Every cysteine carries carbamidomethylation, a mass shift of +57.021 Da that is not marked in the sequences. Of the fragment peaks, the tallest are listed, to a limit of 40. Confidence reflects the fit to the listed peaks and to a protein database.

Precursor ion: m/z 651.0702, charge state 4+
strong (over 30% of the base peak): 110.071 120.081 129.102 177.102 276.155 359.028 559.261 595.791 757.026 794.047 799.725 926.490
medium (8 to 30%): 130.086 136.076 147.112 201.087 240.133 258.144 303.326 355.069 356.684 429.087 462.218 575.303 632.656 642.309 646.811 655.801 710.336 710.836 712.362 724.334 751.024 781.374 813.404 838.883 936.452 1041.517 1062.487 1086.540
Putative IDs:
1. GFKDEEGREYVHLDLTHLGEEK (99%)
Mods: none; Mass error: +0.4 ppm; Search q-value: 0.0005; Order taken from the database: G1-F2, D4-E6, G7-V11, G19-E20
Annotated peaks:
m/z 110.071: H immonium
m/z 120.081: F immonium
m/z 129.102: y1-H2O
m/z 130.086: y1-NH3
m/z 136.076: Y immonium
m/z 147.112: y1
m/z 177.102: a2
m/z 258.144: y2-H2O
m/z 276.155: y2
m/z 356.684: y6^2
m/z 462.218: y4
m/z 559.261: b14^3
m/z 575.303: y5
m/z 632.656: y16^3
m/z 646.811: prec-NH3^4
m/z 655.801: b11^2
m/z 712.362: y6
m/z 724.334: b12^2
m/z 757.026: y19^3
m/z 799.725: y20^3
m/z 813.404: y7
m/z 926.490: y8
m/z 936.452: b16-H2O^2
m/z 1041.517: y9

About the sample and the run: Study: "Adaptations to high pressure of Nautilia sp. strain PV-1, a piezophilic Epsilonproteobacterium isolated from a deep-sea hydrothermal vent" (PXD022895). Source species: Nautilia sp. PV-1. Conditions of this sample: strain: PV-1; material: cells; genome: NZ_CP026530. The sample was digested using trypsin. For these measurements the instrument was Q Exactive HF.